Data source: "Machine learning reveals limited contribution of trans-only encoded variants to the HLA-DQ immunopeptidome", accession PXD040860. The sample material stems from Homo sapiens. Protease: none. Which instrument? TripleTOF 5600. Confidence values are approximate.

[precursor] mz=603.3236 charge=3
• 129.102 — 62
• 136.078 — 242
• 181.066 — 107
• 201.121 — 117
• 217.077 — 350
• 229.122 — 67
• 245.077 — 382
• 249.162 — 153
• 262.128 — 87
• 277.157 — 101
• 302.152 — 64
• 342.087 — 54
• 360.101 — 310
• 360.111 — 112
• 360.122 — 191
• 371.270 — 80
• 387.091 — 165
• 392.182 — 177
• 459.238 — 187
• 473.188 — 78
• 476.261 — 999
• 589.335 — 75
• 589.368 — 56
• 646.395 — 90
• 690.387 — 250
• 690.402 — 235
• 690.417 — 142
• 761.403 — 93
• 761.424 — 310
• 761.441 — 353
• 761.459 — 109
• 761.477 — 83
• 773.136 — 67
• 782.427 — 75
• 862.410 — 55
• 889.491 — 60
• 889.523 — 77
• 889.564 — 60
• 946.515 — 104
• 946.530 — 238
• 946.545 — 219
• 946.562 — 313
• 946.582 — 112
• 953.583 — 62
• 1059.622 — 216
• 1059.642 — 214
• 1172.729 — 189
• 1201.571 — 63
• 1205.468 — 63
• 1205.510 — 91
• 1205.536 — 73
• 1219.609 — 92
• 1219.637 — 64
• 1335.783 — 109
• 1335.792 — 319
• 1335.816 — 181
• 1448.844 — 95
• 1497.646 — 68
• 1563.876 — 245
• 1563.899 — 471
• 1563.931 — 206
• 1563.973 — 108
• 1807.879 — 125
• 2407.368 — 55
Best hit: DEDIYLLGKATLPGFR
Estimated confidence: 99%
Also possible: none found
Calculated mass: 1806.9516 Da; Precursor mass error: -1.5 ppm; Share of listed intensity explained: 52%; Cleavages seen: 11 of 15; Protein: Beta-galactoside alpha-2,6-sialyltransferase 1 (ST6GAL1, P15907); Organism: Homo sapiens; Neutral mass: 1806.949 Da; Residues whose order the peaks leave open: D1-E2, P13-R16
Explained peaks:
• 129.102 — 62 = unknown
• 136.078 — 242 = imm Y
• 181.066 — 107 = unknown
• 201.121 — 117 = unknown
• 217.077 — 350 = a2
• 229.122 — 67 = unknown
• 245.077 — 382 = b2
• 249.162 — 153 = internal IY-CO
• 262.128 — 87 = unknown
• 277.157 — 101 = internal IY
• 302.152 — 64 = internal PGF
• 342.087 — 54 = b3-H2O
• 360.101 — 310 = b3
• 360.111 — 112 = unknown
• 360.122 — 191 = unknown
• 371.270 — 80 = unknown
• 387.091 — 165 = unknown
• 392.182 — 177 = internal DIY
• 459.238 — 187 = y4-NH3
• 473.188 — 78 = b4
• 476.261 — 999 = y4
• 589.335 — 75 = y5
• 589.368 — 56 = unknown
• 646.395 — 90 = unknown
• 690.387 — 250 = y6
• 690.402 — 235 = unknown
• 690.417 — 142 = unknown
• 761.403 — 93 = unknown
• 761.424 — 310 = y7
• 761.441 — 353 = unknown
• 761.459 — 109 = unknown
• 761.477 — 83 = unknown
• 773.136 — 67 = unknown
• 782.427 — 75 = y14^2+
• 862.410 — 55 = b7
• 889.491 — 60 = unknown
• 889.523 — 77 = y8
• 889.564 — 60 = unknown
• 946.515 — 104 = unknown
• 946.530 — 238 = unknown
• 946.545 — 219 = y9
• 946.562 — 313 = unknown
• 946.582 — 112 = unknown
• 953.583 — 62 = unknown
• 1059.622 — 216 = y10
• 1059.642 — 214 = unknown
• 1172.729 — 189 = y11
• 1201.571 — 63 = b11-H2O
• 1205.468 — 63 = unknown
• 1205.510 — 91 = unknown
• 1205.536 — 73 = unknown
• 1219.609 — 92 = b11
• 1219.637 — 64 = unknown
• 1335.783 — 109 = y12
• 1335.792 — 319 = unknown
• 1335.816 — 181 = unknown
• 1448.844 — 95 = y13
• 1497.646 — 68 = unknown
• 1563.876 — 245 = unknown
• 1563.899 — 471 = y14
• 1563.931 — 206 = unknown
• 1563.973 — 108 = unknown
• 1807.879 — 125 = unknown
• 2407.368 — 55 = unknown